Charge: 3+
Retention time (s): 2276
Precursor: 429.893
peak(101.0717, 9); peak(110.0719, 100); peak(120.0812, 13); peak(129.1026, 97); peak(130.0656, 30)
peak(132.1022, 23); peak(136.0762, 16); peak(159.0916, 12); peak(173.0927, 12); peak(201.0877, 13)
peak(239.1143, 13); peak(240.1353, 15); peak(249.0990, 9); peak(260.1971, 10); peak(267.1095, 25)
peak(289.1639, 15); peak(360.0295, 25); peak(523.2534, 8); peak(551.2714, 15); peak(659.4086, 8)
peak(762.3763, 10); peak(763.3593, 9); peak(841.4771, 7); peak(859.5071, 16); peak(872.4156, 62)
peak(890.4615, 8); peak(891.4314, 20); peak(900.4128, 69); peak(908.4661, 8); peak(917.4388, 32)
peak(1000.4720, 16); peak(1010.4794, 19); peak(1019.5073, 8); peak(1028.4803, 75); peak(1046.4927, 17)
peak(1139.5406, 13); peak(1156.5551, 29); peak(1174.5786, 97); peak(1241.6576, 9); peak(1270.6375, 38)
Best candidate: HEQRYWQKI
Probability correct: 0.99
Modified residues: none
Elemental formula: C59H86N18O15
Calculated monoisotopic mass: 1286.6520 Da
Intensity explained: 48%
Bonds covered: 5 of 8
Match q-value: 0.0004
Order taken from the database: H1-E2, Q3-R4, Y5-W6
Identified fragments:
immonium H	110.0719
b7	1028.4803
b6	900.4128
a6	872.4156
b8	1156.5551
b2	267.1095
y1	132.1022
a7	1000.4720
immonium Y	136.0762
b4	551.2714
b8-NH3	1139.5406
a2	239.1143
immonium W	159.0916
y2	260.1971
b2-H2O	249.0990
immonium Q	101.0717

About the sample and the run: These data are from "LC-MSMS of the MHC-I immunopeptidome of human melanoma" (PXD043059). Sample source (organism): Homo sapiens. The study maps the MHC class I immunopeptidome of human melanoma to identify tumor antigens for immunotherapy. HLA class I-bound peptides were immunopurified and sequenced by LC-MS/MS, and the peptides were identified against sample-specific databases built from RNA-sequencing. The deposited runs come from several melanoma samples (cell lines or tumor tissues), each injected once or twice, with no treatment groups. Experimental condition: extract: MHC class I immunoprecipitated peptides. The peptides were not produced by a protease digestion step. The experiment used orbitrap as its mass spectrometer.